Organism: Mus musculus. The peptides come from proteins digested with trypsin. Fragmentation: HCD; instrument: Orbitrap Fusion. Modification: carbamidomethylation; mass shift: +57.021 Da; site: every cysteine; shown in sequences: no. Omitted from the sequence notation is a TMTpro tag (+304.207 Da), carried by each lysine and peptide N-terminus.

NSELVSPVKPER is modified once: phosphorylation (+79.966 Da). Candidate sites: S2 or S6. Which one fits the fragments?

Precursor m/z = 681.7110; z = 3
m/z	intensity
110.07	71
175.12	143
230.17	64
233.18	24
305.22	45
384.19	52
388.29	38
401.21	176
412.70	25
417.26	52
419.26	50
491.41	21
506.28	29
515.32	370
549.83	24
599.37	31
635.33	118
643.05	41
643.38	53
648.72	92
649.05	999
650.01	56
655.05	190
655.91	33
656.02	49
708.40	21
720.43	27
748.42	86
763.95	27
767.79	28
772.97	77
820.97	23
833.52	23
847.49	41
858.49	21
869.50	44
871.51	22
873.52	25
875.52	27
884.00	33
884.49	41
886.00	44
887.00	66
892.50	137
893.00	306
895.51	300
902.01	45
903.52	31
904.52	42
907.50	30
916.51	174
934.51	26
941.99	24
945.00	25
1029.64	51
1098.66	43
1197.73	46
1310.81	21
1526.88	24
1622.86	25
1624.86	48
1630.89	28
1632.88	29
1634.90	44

Modification at S6 explains b3 at 635.33, b4 at 748.42 and b5 at 847.49; modification at S2 does not. S6 bears the modification, and the peptide is NSELVS(+79.97)PVKPER.

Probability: 99%
Annotated peaks: 175.12 y1 | 305.22 whole tag | 384.19 y3-NH3 | 401.21 y3 | 417.26 y4^2 | 419.26 b1 | 506.28 b2 | 515.32 y6^2 | 549.83 y7-H3PO4^2 | 599.37 y8-H3PO4^2 | 635.33 b3 | 649.05 prec-H3PO4^3 | 655.91 y9-H3PO4^2 | 720.43 y10-H3PO4^2 | 748.42 b4 | 763.95 y11-H3PO4^2 | 772.97 b9-H3PO4^2 | 833.52 y4 | 847.49 b5 | 916.51 b6-H3PO4 | 1029.64 y6 | 1098.66 y7-H3PO4 | 1197.73 y8-H3PO4 | 1310.81 y9-H3PO4 | 1526.88 y11-H3PO4 | 1624.86 y11